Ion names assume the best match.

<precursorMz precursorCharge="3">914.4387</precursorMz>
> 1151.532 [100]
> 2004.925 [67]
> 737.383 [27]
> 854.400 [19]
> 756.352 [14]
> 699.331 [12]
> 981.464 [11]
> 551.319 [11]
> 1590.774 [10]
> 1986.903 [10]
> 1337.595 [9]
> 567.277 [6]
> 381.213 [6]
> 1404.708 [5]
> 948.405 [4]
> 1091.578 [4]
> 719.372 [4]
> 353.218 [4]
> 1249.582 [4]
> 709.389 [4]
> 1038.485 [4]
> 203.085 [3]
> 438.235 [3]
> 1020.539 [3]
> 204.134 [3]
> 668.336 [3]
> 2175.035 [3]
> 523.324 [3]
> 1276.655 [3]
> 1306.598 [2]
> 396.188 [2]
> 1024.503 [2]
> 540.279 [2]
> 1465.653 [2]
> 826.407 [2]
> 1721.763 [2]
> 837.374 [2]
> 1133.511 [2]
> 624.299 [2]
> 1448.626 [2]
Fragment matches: y2 +GK at 204.134 | y7 at 699.331 | y8 +G at 756.352 | y10 +PQ at 981.464 | y11 +G at 1038.485 | y12 +P[Oxidation] at 1151.532 | y14 +GE at 1337.595 | y15 +Q at 1465.653 | y18 +AGQ at 1721.763 | y21 +P[Oxidation]GL at 2004.925 | y23 +GI at 2175.035 | b6 at 567.277 | b7 +G at 624.299 | b8 +I at 737.383 | b11 +P[Oxidation]GL at 1020.539 | b12 +A at 1091.578 | b14 +GQ at 1276.655 | b15 +Q at 1404.708 | b17 +GE at 1590.774 | y15-NH3 at 1448.626 | y21-H2O at 1986.903 | b8-H2O at 719.372 | a8 at 709.389 | int. P[Oxidation]GPI at 381.213 | int. P[Oxidation]GPQ at 396.188 | int. P[Oxidation]GPIG at 438.235 | int. P[Oxidation]GLAGQ at 540.279 | int. P[Oxidation]GPIGI at 551.319
Assignment: GEP[Oxidation]GPIGIP[Oxidation]GLAGQQGEP[Oxidation]GPQGP[Oxidation]P[Oxidation]GPDGK (prob. 0.15); alternatively GEP[Oxidation]GPIGIP[Oxidation]GLAGQQGEP[Oxidation]GPQGPP[Oxidation]GP[Oxidation]DGK (prob. 0.15)
Localization is not certain.
Observed mass: 2740.294 Da

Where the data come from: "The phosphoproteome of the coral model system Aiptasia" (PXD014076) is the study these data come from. Species of origin: Exaiptasia diaphana. Sample conditions: material: whole anemones; extract: TiO2 phosphopeptide enrichment after high pH fractionation. Enzyme used for proteolysis: trypsin. The peak lists were processed by MaxQuant, which moves fragments of known charge to their 1+ m/z.